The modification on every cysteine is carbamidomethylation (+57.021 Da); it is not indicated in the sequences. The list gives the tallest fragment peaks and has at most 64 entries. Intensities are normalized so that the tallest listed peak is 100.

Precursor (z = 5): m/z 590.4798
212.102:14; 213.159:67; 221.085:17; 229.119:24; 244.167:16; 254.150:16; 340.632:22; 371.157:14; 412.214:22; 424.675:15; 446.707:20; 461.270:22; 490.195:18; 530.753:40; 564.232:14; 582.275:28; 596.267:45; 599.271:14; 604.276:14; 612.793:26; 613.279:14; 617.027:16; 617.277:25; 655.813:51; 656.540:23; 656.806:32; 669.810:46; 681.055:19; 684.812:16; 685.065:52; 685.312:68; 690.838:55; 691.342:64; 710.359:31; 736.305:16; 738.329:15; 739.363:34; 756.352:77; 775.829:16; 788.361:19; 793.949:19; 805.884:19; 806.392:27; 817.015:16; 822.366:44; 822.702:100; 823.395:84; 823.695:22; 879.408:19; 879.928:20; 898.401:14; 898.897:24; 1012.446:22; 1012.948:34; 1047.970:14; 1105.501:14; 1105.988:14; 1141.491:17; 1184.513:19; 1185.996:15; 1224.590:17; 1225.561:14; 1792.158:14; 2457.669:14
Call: no confident match
Neutral mass: 2947.363 Da

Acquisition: Sample from Cricetulus griseus. The sample: strain: CHO-K1 (monoclonal antibody producing); material: cells; medium: SFM-II; treatment: 37 °C (no shift). For digestion, trypsin was used. Instrument: Orbitrap Eclipse (fragmentation by HCD).